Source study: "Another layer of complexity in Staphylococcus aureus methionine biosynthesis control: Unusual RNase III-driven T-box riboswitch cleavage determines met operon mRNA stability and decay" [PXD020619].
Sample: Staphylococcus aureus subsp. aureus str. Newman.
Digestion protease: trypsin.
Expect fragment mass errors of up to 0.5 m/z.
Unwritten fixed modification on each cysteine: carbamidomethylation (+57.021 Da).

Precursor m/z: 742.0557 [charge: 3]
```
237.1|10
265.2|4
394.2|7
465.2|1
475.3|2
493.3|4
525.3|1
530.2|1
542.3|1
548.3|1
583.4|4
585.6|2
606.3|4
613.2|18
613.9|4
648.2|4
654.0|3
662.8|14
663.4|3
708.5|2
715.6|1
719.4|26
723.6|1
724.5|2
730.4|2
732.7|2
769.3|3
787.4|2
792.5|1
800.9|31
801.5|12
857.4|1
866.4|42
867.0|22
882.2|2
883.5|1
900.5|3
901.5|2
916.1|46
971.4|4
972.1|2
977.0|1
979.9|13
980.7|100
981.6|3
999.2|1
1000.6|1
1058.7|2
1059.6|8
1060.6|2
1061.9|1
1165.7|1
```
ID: TYEVMYIVR[Label:13C(6)15N(4)]PNIEEDAK[Label:13C(6)15N(2)]K[Label:13C(6)15N(2)]
Match confidence: 99%
Close rivals: none
Modified residues: a heavy SILAC label on R9, a heavy SILAC label on K17 and a heavy SILAC label on K18
Chemical formula: C80[13C]18H156N16[15N]8O31S
Mass error: -0.1 ppm
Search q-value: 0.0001
Source protein: Small ribosomal subunit protein bS6 (rpsF, A6QE47)
Residues whose order the peaks leave open: T1-Y2, P10-K18
Marked peaks: 980.7 y16^2, 916.1 y15^2, 866.4 y14^2, 800.9 y13^2, 719.4 y12^2, 613.2 y10^2, 662.8 y11^2, 237.1 a2, 1059.6 y9, 394.2 b3, 265.2 b2, 583.4 b9^2, 493.3 b4, 900.5 b7, 769.3 b6-H2O, 901.5 b7 isotope, 787.4 b6, 1060.6 y9 isotope